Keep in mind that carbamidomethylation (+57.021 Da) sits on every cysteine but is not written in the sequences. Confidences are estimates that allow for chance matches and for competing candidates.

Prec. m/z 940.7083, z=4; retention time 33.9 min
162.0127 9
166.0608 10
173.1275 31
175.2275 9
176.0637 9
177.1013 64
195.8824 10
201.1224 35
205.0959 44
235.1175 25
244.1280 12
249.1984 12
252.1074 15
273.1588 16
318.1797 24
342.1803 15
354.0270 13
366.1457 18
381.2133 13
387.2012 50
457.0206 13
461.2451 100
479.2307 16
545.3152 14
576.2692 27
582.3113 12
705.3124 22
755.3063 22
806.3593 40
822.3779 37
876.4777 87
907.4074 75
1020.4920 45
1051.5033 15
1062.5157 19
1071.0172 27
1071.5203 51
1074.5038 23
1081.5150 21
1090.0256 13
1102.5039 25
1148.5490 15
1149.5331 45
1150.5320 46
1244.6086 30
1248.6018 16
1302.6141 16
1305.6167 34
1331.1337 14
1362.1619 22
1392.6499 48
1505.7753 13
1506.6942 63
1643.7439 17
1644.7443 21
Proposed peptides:
  GFISLGYGDQPHPLHPSITVHNSGVEITTEDGASAR (99%)
Modified residues: none | Monoisotopic mass: 3758.8289 Da | Error: -6.6 ppm | Cleavages seen: 18 of 35 | Source protein: Peptidase subfamily M23B-like protein (Fjoh_1067, A5FL26) | Location: 297-332 | Order not fixed by the main ion series: G1-F2, S4-L5, Y7-H12, P13-H15, P16-V20, G32-R36
Peak annotations: 461.2451 = y5, 576.2692 = y6, 705.3124 = y7, 806.3593 = y8, 907.4074 = y9, 1020.4920 = y10, 1149.5331 = y11, 1248.6018 = y12, 1305.6167 = y13, 1392.6499 = y14, 1506.6942 = y15, 1643.7439 = y16, 822.3779 = y16^2, 1071.0172 = y21^2, 1244.6086 = y24^2, 1062.5157 = y30^3, 1081.5150 = y31^3, 205.0959 = b2, 318.1797 = b3, 387.2012 = b4-H2O, 1362.1619 = b26-NH3^2, 177.1013 = a2, 173.1275 = internal-IS-CO, 201.1224 = internal-IS, 235.1175 = internal-PH, 244.1280 = internal-SGV, 252.1074 = internal-HN, 582.3113 = internal-PHPLH, 1071.5203 = y21^2 13C, 1150.5320 = y11 13C, 1644.7443 = y16 13C

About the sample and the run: Origin (species): Flavobacterium johnsoniae UW101. Sample details: strain: UW101; material: soluble fraction; extract: SDS-PAGE gel bands, trypsin digest. Peptides were generated by digestion with trypsin. The experiment used Orbitrap Fusion Lumos as its mass spectrometer.